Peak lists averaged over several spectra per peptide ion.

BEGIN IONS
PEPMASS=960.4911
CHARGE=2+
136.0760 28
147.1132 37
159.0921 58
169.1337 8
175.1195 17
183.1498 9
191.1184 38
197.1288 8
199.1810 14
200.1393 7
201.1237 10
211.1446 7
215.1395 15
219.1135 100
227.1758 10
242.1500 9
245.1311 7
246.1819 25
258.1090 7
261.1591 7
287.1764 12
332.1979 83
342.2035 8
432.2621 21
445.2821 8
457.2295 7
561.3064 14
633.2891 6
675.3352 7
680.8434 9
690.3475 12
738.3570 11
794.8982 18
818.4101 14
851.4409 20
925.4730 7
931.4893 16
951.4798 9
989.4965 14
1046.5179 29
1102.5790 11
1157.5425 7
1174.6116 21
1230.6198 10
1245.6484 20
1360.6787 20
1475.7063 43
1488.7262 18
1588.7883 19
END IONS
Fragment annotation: 147.1132 = y1 +K, 246.1819 = y2 +V, 432.2621 = y3 +W, 561.3064 = y4 +E, 690.3475 = y5 +E, 818.4101 = y6 +Q, 931.4893 = y7 +I, 1046.5179 = y8 +D, 1174.6116 = y9 +K, 1245.6484 = y10 +A, 1360.6787 = y11 +D, 680.8434 = y11^2, 1475.7063 = y12 +D, 738.3570 = y12^2, 1588.7883 = y13 +I, 794.8982 = y13^2, 851.4409 = y14^2 +L, 219.1135 = b2 +AF, 332.1979 = b3 +L, 445.2821 = b4 +I, 675.3352 = b6 +DD, 989.4965 = b9 +AKD, 1102.5790 = b10 +I, 1488.7262 = b13 +QEE, 191.1184 = a2, 951.4798 = parent-H2O^2, 199.1810 = LI-CO internal, 200.1393 = AK internal, 227.1758 = LI internal, 242.1500 = IQ internal, 258.1090 = QE internal, 261.1591 = FL internal, 342.2035 = LID internal, 457.2295 = LIDD internal, 159.0921 = W immonium
Top hit: AFLIDDAKDIQEEWVK, 99%
Chemical formula: C88H134N20O28
Explained intensity: 84%
From protein: 4-hydroxy-3-methylbut-2-enyl diphosphate reductase (ispH, P62623)

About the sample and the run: The sample was taken from Escherichia coli. For these spectra the fragmentation method was HCD.